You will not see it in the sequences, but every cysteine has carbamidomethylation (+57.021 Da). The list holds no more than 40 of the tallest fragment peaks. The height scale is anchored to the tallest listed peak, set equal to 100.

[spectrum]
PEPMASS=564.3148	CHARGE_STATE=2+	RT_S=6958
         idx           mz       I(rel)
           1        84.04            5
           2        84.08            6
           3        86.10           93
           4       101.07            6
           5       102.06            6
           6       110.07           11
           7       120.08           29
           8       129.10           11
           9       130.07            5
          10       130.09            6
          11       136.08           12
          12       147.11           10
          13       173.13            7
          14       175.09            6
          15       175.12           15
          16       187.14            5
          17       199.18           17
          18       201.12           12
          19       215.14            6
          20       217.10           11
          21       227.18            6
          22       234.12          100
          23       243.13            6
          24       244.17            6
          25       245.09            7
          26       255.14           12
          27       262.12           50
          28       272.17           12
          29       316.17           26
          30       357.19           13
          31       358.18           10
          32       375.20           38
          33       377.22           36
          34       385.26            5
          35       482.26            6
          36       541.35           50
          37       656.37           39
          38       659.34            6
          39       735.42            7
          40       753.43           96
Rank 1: NFLPN(deam)GVLPR - 99%
Chemical formula: C52H82N14O14 | Mass error: +1.4 ppm | Bond coverage: 7 of 9 | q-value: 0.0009 | Source protein: DeHydrogenases, Short chain (dhs-19, Q22392) | Location: 25-34 | Precursor neutral mass: 1126.615 Da | Order not shown by the fragments: N1-F2, G6-V7
Labelled peaks: {"175.12": "y1 +R", "272.17": "y2 +P", "385.26": "y3 +L", "541.35": "y5 +GV", "656.37": "y6 +N(deam)", "753.43": "y7 +P", "377.22": "y7^2+", "262.12": "b2 +NF", "375.20": "b3 +L", "255.14": "y2-NH3", "245.09": "b2-NH3", "357.19": "b3-H2O", "358.18": "b3-NH3", "234.12": "a2", "482.26": "int. PN(deam)GVL", "86.10": "Imm-L/I", "120.08": "Imm-F"}

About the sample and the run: Organisms in this study: Caenorhabditis elegans and Homo sapiens. Protein digestion was performed with trypsin. Measured on Q Exactive HF (HCD).